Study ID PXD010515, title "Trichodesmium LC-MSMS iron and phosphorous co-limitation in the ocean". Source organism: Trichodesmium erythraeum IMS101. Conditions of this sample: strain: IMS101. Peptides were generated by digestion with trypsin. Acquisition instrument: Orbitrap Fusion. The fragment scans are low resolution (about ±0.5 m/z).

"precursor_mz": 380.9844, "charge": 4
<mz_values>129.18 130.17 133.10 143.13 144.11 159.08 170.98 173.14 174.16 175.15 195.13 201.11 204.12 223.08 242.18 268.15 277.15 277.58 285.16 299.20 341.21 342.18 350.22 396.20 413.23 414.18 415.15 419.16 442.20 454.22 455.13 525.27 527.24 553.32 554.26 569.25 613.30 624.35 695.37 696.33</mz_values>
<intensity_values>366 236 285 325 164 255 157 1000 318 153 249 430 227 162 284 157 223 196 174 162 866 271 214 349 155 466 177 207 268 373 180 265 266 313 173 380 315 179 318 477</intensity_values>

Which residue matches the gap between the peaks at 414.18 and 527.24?
For a gap of 113.06, the match is leucine or isoleucine (L/I), with residue mass 113.08.

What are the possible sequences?
IKGDLVTVAAVIHGK, probability 99%

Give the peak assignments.
204.12: y2; 242.18: b2; 277.15: y5^2+; 299.20: b3; 341.21: y3; 396.20: b4-18; 414.18: b4; 415.15: b4 isotope; 454.22: y4; 525.27: b11-18^2+; 527.24: b5; 553.32: y5; 624.35: y6; 695.37: y7